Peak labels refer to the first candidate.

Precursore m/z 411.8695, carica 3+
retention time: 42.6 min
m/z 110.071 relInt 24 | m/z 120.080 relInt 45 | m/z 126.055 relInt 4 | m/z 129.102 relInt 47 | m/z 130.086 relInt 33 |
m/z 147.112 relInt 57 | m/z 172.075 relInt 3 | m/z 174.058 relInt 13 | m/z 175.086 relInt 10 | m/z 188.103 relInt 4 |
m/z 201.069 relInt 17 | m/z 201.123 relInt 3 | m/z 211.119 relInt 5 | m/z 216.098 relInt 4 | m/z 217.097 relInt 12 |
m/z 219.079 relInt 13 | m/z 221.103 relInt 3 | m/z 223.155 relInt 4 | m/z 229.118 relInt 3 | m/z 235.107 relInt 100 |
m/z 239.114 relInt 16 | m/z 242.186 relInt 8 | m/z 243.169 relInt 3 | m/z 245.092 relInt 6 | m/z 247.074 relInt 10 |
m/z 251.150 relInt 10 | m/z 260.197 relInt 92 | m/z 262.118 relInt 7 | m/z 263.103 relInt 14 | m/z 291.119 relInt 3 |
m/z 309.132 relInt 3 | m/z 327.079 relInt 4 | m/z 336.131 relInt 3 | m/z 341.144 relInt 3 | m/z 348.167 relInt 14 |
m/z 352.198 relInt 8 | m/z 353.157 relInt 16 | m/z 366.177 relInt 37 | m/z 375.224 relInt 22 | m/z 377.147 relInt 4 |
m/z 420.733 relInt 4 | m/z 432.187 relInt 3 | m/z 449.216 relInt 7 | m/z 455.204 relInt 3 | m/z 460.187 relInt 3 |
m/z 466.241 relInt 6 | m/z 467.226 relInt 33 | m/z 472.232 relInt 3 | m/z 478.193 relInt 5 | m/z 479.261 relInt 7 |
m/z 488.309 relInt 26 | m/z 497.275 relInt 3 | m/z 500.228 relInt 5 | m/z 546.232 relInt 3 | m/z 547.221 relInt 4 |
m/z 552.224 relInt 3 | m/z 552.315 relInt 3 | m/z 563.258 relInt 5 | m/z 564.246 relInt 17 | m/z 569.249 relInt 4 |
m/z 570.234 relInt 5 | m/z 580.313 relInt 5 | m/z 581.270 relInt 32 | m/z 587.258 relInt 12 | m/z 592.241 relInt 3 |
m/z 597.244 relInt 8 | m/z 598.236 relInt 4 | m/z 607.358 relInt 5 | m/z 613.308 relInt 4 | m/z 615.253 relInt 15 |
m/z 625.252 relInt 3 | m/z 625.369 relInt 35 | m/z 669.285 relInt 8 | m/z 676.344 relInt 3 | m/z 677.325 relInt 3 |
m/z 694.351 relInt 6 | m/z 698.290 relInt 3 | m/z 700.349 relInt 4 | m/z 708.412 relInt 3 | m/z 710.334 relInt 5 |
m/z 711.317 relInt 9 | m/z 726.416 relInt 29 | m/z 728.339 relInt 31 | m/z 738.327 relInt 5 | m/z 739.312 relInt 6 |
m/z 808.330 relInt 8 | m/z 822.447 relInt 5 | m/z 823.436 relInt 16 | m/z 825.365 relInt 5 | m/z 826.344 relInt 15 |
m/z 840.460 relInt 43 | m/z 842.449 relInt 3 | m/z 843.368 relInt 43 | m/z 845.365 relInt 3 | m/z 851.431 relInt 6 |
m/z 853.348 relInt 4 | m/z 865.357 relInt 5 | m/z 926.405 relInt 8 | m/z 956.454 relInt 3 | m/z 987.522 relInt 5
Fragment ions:
110.071,imm H
120.080,imm F
129.102,y1-18
130.086,y1-17
147.112,y1
219.079,a2
242.186,y2-18
243.169,y2-17
247.074,b2
260.197,y2
352.198,internal-THL
353.157,internal-NTH
366.177,internal-HLD
375.224,y3
377.147,internal-DFN
420.733,y7^2
466.241,internal-NTHL
467.226,internal-THLD
478.193,internal-DFNT
479.261,internal-HLDL
488.309,y4
500.228,internal-FNTH
607.358,y5-18
625.369,y5
708.412,y6-18
726.416,y6
822.447,y7-18
823.436,y7-17
840.460,y7
987.522,y8
ID: MDFNTHLDLK (prob. 99%)
Calculated monoisotopic mass: 1232.5860 Da; Matched intensity: 52%; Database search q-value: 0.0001; Order not shown by the fragments: M1-D2

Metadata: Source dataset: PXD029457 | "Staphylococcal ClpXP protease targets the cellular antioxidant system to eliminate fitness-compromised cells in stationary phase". Species: Staphylococcus aureus. Proteins were subjected to digestion with trypsin. Measured on Orbitrap Fusion Lumos.